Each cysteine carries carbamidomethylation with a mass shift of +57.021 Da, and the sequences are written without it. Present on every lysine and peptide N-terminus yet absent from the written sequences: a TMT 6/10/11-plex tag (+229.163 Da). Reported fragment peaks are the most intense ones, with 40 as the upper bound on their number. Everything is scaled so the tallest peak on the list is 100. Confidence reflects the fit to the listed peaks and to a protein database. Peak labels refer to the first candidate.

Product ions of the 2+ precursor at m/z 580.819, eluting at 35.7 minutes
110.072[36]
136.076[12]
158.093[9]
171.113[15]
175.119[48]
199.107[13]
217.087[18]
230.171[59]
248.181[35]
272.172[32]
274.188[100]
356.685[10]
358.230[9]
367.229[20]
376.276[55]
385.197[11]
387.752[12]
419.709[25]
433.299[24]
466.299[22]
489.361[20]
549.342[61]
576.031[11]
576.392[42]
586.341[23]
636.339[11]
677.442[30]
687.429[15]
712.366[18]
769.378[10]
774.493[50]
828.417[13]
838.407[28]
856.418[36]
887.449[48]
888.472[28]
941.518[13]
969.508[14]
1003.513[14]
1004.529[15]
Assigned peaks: 274.188 [y2]; 230.171 [intact tag]; 887.449 [b5]; 175.119 [y1]; 586.341 [b3]; 358.230 [b1]; 158.093 [y1-NH3]
Suggested sequence: QLDWDVR
Posterior probability: 95%
Modifications: only the fixed ones
Theoretical neutral mass: 1159.6189 Da
Intensity explained: 28%
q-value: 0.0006
Neutral mass: 1159.623 Da
Likely co-fragmented peptide: HVMDGSLPTSLK, 3+, precursor 581.67. Ions: 376.276 [y1]; 466.299 [b2]; 489.361 [y2]; 576.392 [y3]; 677.442 [y4]; 712.366 [b4]; 774.493 [y5]; 856.418 [b6]; 969.508 [b7]

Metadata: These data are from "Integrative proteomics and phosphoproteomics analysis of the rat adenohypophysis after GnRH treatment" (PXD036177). Sample origin: Rattus norvegicus. The sample: material: adenohypophysis; multiplexed conditions: negative control and GnRH (gonadorelin) treated. Digest: trypsin. The spectra come from Q Exactive HF, and fragmentation was by HCD.